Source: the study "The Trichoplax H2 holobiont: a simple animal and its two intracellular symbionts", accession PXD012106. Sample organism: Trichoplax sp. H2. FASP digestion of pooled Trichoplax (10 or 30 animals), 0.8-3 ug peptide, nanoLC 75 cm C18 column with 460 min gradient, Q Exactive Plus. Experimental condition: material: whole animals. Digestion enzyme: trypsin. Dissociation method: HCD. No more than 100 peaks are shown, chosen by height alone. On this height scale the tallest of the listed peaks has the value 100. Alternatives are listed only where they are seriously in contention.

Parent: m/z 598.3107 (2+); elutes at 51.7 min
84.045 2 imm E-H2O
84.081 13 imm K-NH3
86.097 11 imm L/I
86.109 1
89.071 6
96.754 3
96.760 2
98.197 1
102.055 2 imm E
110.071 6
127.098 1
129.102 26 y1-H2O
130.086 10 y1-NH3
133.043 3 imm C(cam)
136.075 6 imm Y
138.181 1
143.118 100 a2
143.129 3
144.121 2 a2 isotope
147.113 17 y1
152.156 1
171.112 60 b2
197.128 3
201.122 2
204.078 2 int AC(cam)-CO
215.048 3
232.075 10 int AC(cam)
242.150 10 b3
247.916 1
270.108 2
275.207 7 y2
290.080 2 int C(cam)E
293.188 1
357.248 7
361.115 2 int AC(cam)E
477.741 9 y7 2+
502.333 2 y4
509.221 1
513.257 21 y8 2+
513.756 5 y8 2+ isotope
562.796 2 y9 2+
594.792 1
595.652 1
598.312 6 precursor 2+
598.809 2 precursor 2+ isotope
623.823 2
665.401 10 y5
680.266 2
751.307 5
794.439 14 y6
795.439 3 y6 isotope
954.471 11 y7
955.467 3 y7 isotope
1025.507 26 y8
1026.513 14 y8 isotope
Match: AVAC(cam)EYNLKK (0.99)
Modified residues: carbamidomethylation on C4 | Chemical formula: C52H86N14O16S | Share of listed intensity explained: 88% | Cleavages seen: 8 of 9